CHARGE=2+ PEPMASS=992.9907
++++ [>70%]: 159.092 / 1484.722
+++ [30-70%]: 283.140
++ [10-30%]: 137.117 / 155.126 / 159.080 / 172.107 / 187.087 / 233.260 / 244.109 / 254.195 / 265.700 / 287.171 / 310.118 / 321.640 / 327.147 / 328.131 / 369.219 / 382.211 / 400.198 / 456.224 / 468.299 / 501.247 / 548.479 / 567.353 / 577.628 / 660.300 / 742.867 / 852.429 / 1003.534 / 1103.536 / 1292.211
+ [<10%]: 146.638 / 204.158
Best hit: GVWGTPGQVYDVEEVDVK[Label:13C(6)15N(2)]
How sure: 90%
Mods: a heavy SILAC label on K18
Precursor error: -0.0 ppm
Matched intensity: 65%
Bond coverage: 7 of 17
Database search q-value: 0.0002
Protein: Programmed cell death protein 4 (PDCD4, Q53EL6)
Precursor neutral mass: 1983.967 Da
Residues whose order the peaks leave open: G1-G4, P6-V9, Y10-E14
What each peak is: 137.117 y(1)-H2O, 155.126 y(1), 159.092 W immonium, 244.109 internal WG, 254.195 y(2), 283.140 internal PGQ, 369.219 y(3), 382.211 internal PGQV, 400.198 b(4), 468.299 y(4), 501.247 b(5), 660.300 internal PGQVYD, 742.867 y(13)++, 1103.536 y(9), 1484.722 y(13)

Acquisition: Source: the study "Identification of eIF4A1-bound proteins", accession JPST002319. Sample: Homo sapiens. The sample: strain: HEK293; material: cells; extract: streptavidin pulldown; silac mix: light naive cells vs heavy SBP-tagged eIF4A1-expressing cells. enzyme=trypsin. Mass spectrometer: Q Exactive.